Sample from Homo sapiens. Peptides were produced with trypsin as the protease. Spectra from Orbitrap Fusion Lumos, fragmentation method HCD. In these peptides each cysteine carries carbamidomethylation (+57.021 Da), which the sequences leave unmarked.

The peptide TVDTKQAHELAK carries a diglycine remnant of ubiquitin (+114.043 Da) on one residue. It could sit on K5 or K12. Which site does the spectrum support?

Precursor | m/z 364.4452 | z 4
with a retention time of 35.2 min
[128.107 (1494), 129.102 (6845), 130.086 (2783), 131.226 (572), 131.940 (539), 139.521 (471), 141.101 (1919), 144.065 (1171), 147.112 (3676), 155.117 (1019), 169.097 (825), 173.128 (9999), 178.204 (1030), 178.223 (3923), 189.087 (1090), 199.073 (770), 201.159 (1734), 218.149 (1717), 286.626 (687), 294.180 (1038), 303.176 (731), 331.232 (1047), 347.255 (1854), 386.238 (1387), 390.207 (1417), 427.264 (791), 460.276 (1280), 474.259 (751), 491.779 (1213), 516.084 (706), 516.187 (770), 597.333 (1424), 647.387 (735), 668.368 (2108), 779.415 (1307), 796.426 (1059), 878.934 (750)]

The modification is assigned to K5: TVDTK[+114.0429]QAHELAK. Agreement with y1 at 147.112, y2 at 218.149 and y6 at 668.368 is found for K5 but not for K12.

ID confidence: near certain, 99%
Fragment matches: {"a2": 173.128, "y1-H2O": 129.102, "y1": 147.112, "y1-NH3": 130.086, "y6": 668.368, "y2": 218.149, "y5": 597.333, "y7-NH3++": 390.207, "y4": 460.276, "y7": 796.426, "y3": 331.232}